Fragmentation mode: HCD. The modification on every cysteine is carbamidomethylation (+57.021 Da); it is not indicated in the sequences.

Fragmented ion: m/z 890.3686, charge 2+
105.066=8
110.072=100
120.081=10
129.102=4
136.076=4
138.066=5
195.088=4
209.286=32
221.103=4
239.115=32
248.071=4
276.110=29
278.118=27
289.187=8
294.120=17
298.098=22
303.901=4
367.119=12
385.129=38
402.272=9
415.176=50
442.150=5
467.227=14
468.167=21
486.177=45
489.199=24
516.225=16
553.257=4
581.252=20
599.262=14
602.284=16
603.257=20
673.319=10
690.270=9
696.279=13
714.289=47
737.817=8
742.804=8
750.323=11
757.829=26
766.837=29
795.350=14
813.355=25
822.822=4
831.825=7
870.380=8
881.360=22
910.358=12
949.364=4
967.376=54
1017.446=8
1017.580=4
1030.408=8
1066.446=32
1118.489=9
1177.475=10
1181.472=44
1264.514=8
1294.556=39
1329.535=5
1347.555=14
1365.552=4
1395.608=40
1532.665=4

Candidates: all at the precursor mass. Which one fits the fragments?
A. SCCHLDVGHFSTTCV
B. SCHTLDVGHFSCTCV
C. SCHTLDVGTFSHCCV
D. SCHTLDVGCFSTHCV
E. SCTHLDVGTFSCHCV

D, namely SCHTLDVGCFSTHCV.

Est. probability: 99%
Fragment annotation: imm H = 110.072; y_8 = 967.376; y_3 = 415.176; b_6 = 714.289; b_4 = 486.177; y_10 = 1181.472; y_12 = 1395.608; y_11 = 1294.556; b_3 = 385.129; y_9 = 1066.446; HT internal = 239.115; y_13 2+ = 766.837; y_2 = 278.118; y_13-H2O 2+ = 757.829; b_7 = 813.355; precursor-H2O 2+ = 881.360; CH internal = 298.098; b_4-H2O = 468.167; y_5 = 603.257; b_5-H2O = 581.252; y_4 = 516.225; HTLD internal = 467.227; b_12-H2O = 1347.555; b_7-H2O = 795.350; b_5 = 599.262; b_6-H2O = 696.279; y_7 = 910.358; b_3-H2O = 367.119; y_6 = 750.323; b_10 = 1177.475; imm F = 120.081; b_11 = 1264.514; b_13-H2O 2+ = 742.804; b_8 = 870.380; b_9 = 1030.408; b_14 2+ = 831.825; b_12 = 1365.552; HT-H2O internal = 221.103; b_2 = 248.071; y_13 = 1532.665; y_8-H2O = 949.364; b_14-H2O 2+ = 822.822